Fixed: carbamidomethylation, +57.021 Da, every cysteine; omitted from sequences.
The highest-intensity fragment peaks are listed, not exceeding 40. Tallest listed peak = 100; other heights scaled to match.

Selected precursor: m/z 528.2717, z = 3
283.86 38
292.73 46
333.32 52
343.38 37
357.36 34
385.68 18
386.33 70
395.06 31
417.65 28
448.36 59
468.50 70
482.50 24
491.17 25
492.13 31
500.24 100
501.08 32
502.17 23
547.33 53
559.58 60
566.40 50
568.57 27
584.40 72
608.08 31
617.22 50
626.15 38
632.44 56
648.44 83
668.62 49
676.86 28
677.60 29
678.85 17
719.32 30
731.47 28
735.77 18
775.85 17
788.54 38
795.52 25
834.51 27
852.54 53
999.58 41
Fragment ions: 333.32: y2; 448.36: y3; 547.33: y4; 648.44: y5; 795.52: y6; 852.54: y7; 999.58: y8; 500.24: y8^2; 386.33: b3; 584.40: b5; 292.73: b5^2; 731.47: b6; 788.54: b7; 395.06: b7^2; 468.50: b8^2; 568.57: b10^2; 626.15: b11^2; 719.32: b12^2; 834.51: y7-H2O; 566.40: b5-H2O
Possible identities:
  RTQPTFGFTVN[Deamidated]WK (confident)
Mods: deamidation on N11
Theoretical neutral mass: 1581.7940 Da
Intensity explained: 61%
Taxon: Gallus gallus
Precursor neutral mass: 1581.793 Da

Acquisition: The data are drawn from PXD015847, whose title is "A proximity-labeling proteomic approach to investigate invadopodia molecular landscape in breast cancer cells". The material is from Homo sapiens. Sample conditions: strain: MDA-MB-231; material: cells; extract: avidin pulldown of biotinylated proteins. Enzymatic digestion was performed using trypsin. Spectra from LTQ Orbitrap Velos. Expect fragment mass errors of up to 0.5 m/z.